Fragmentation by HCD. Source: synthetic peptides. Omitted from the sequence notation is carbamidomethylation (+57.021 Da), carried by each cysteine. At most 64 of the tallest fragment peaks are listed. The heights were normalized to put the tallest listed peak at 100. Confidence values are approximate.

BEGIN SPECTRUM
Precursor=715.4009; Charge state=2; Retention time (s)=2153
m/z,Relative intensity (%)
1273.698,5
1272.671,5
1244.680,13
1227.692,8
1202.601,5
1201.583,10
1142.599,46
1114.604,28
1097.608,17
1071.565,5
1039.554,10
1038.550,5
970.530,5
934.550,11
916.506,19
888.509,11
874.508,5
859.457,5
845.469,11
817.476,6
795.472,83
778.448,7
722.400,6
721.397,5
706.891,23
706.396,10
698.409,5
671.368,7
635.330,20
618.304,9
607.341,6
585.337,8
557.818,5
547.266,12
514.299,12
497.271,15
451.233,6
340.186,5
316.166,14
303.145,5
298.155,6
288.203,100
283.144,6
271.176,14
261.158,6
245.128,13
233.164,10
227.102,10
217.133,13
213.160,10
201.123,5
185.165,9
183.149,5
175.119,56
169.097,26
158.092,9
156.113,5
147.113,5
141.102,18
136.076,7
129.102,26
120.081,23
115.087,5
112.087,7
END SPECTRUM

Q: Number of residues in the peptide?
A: Number of residues: 12.

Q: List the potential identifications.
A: APFYRPLAPELR
Match confidence: near certain, 99%

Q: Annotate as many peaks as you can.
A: 175.119 y1 +R, 288.203 y2 +L, 514.299 y4 +PE, 585.337 y5 +A, 795.472 y7 +PL, 557.818 y9 2+ +YR, 169.097 b2 +AP, 316.166 b3 +F, 635.330 b5 +YR, 845.469 b7 +PL, 916.506 b8 +A, 1142.599 b10 +PE, 158.092 y1-NH3, 271.176 y2-NH3, 497.271 y4-NH3, 778.448 y7-NH3, 934.550 y8-NH3, 1097.608 y9-NH3, 1244.680 y10-NH3, 671.368 y11-NH3 2+, 298.155 b3-H2O, 618.304 b5-NH3, 141.102 a2, 817.476 a7, 888.509 a8, 1114.604 a10, 706.396 parent-H2O 2+, 706.891 parent-NH3 2+, 217.133 int(PF-CO), 227.102 int(PE), 245.128 int(PF), 340.186 int(PEL), 112.087 imm R-NH3, 120.081 imm F, 136.076 imm Y

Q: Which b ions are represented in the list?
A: b2, b3, b5, b7, b8 and b10.

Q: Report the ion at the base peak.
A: For m/z 288.203, the assignment is y2: the last 2 residues (LR), charge 1+.

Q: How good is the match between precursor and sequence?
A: Against the calculated m/z of 715.4012, the error is -0.4 ppm.

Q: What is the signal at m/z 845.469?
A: m/z 845.469 is due to b7, that is, the first 7 residues (APFYRPL), charge 1+.